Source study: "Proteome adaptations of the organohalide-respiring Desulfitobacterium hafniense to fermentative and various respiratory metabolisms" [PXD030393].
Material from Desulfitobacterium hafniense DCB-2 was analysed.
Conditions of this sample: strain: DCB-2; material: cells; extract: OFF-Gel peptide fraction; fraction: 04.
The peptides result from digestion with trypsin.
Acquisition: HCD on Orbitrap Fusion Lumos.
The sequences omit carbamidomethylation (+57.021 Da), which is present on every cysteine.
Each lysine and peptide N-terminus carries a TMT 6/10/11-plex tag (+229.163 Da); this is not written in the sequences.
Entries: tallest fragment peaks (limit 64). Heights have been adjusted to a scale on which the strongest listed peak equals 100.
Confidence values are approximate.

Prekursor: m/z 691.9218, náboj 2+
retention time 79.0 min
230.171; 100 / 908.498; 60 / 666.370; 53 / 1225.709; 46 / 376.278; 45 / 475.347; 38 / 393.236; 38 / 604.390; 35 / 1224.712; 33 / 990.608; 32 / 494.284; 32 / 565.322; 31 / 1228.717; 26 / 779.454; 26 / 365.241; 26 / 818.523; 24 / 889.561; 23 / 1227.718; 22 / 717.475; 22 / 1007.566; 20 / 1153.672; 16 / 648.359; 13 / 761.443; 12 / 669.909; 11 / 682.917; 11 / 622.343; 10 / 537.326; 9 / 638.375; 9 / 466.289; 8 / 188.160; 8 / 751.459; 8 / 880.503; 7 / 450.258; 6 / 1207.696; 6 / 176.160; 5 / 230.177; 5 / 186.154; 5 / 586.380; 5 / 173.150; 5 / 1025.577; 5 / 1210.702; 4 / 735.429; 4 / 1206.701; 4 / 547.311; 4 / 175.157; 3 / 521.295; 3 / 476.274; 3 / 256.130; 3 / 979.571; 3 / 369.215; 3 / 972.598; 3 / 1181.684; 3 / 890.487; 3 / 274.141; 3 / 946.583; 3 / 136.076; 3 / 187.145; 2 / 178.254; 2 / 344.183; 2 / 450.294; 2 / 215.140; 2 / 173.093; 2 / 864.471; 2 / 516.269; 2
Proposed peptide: YTATIEVK
ID confidence: 99%
Calculated monoisotopic mass: 1381.8223 Da
Error: +4.9 ppm
Protein match: Major membrane immunogen, membrane-anchored lipoprotein (Dhaf_1503, B8FP30)
Taxon: Desulfitobacterium hafniense
Matched peaks: 136.076 [immonium Y]; 173.093 [int(TA)]; 187.145 [int(TI-CO)]; 215.140 [int(TI)]; 230.171 [cleaved tag]; 256.130 [int(TAT-H2O)]; 274.141 [int(TAT)]; 344.183 [int(TIE)]; 365.241 [a1]; 376.278 [y1]; 393.236 [b1]; 466.289 [a2]; 475.347 [y2]; 476.274 [b2-H2O]; 494.284 [b2]; 537.326 [a3]; 547.311 [b3-H2O]; 565.322 [b3]; 586.380 [y3-H2O]; 604.390 [y3]; 638.375 [a4]; 648.359 [b4-H2O]; 666.370 [b4]; 682.917 [precursor-H2O(2+)]; 717.475 [y4]; 751.459 [a5]; 761.443 [b5-H2O]; 779.454 [b5]; 818.523 [y5]; 880.503 [a6]; 889.561 [y6]; 890.487 [b6-H2O]; 908.498 [b6]; 972.598 [y7-H2O]; 979.571 [a7]; 990.608 [y7]; 1007.566 [b7]